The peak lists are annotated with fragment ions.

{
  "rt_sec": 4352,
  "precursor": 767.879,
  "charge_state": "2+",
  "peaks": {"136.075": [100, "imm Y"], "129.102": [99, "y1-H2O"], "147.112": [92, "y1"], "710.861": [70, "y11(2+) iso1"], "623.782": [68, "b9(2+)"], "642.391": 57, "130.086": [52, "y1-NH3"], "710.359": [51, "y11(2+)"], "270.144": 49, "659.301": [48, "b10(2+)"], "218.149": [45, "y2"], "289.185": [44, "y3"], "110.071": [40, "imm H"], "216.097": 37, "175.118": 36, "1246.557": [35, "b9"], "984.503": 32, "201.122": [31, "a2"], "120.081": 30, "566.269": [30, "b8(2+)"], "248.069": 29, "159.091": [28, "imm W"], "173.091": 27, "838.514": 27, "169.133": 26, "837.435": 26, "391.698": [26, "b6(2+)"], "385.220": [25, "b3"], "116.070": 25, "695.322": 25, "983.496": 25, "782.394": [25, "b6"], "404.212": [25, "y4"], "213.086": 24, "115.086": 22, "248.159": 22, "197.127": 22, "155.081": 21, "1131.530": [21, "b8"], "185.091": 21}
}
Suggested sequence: DIRPYHYWDAAK
ID confidence: 0.99
Elemental formula: C72H99N19O19 | Bond coverage: 7 of 11 | From protein: Aspartate aminotransferase (GOT1, A0A671WT87) | Species: Sparus aurata | Observed mass: 1533.743 Da

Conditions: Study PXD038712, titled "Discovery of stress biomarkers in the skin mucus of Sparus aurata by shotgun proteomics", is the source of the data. The sample material stems from Sparus aurata. Experimental condition: material: skin mucus; treatment: hypoxia. The proteins underwent trypsin digestion. Instrument = Q Exactive.